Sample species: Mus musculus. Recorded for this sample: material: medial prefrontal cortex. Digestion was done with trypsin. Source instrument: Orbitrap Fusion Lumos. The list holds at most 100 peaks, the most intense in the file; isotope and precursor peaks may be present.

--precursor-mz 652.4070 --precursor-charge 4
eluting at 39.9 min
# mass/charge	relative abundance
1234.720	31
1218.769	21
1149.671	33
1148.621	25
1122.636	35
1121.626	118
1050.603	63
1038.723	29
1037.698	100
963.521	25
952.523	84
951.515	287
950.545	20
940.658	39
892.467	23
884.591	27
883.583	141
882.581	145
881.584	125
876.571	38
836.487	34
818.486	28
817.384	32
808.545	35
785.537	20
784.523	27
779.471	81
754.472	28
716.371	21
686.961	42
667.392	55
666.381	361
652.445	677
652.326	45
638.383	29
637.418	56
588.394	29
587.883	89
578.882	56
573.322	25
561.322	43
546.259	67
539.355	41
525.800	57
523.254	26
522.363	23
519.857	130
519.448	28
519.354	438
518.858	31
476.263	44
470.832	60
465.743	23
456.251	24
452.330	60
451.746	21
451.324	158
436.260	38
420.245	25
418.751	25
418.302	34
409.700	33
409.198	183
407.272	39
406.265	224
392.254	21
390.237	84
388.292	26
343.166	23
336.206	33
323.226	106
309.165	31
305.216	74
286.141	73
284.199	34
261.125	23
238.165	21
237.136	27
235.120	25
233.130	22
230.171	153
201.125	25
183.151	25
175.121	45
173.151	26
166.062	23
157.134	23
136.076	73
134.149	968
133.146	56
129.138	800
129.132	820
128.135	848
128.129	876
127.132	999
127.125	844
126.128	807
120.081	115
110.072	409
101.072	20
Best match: [+304.2071]-TPYLGDVAIVVHPGK[+304.2071]K[+304.2071]
Probability correct: 99%
Other candidates: nothing close
PTMs: a TMTpro tag on the N-terminus, a TMTpro tag on K15 and a TMTpro tag on K16
Molecular formula: C103[13C]21H203N23[15N]6O30
Monoisotopic mass: 2605.5777 Da
Precursor error: +8.1 ppm
Share of listed intensity explained: 77%
Bonds covered: 13 of 15
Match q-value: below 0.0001
Protein match: Dihydropyrimidinase-related protein 5 (Dpysl5, Q9EQF6)
Location: 490-505
Measured neutral mass: 2605.599 Da
Order not shown by the fragments: P2-Y3, G14-K15
Peak annotations: Imm-H 110.072, reporter ion 126.128, reporter ion 127.125, reporter ion 127.132, reporter ion 128.129, reporter ion 128.135, reporter ion 129.132, reporter ion 129.138, reporter ion 133.146, reporter ion 134.149, Imm-Y 136.076, internal PY-CO 233.130, internal HP 235.120, internal VH 237.136, internal PY 261.125, internal VAI 284.199, internal LGD 286.141, cleaved tag 305.216, internal VVH 336.206, y5+++ 392.254, b1 406.265, b1 13C 407.272, y1 451.324, y1 13C 452.330, y3++ 470.832, y4++ 519.354, y4++ 13C 519.857, internal PYLGD 546.259, y5++ 587.883, y6++ 637.418, a3 638.383, b3 666.381, y7++ 686.961, b4 779.471, b5-H2O 818.486, b5 836.487, y3 940.658, b6 951.515, b6 13C 952.523, y4 1037.698, b7 1050.603, b8 1121.626, b8 13C 1122.636, b9 1234.720